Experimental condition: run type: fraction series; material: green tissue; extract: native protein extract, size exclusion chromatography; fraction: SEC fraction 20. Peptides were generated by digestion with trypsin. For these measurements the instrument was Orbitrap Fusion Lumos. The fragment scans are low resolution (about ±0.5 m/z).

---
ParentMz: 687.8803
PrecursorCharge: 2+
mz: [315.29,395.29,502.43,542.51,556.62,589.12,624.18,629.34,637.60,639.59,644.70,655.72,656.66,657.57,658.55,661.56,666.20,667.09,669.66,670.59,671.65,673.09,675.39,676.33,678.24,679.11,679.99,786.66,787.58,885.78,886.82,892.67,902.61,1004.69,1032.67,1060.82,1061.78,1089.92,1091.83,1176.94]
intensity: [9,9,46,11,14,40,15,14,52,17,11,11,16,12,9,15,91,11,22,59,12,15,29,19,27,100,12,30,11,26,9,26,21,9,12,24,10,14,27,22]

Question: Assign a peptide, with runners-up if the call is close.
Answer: TPSGFVFRPAPAK (99%)

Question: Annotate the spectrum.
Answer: y3 or a4 = 315.29, y11(2+) = 589.12, y12(2+) = 637.60, y6 = 639.59, prec-H2O(2+) = 679.11, y7 = 786.66, y7 M+1 = 787.58, y8 = 885.78, y8 M+1 = 886.82, b8 = 892.67, y9 = 1032.67, b10 = 1060.82, b10 M+1 = 1061.78, y10 = 1089.92, y11 = 1176.94

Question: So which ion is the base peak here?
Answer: At m/z 679.11: prec-H2O(2+), corresponding to the whole peptide after loss of water.

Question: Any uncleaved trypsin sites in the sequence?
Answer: There are none.

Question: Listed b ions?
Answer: b8 and b10.

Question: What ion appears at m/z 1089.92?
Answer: At m/z 1089.92 the ion is y10, which denotes the last 10 residues (GFVFRPAPAK), charge 1+.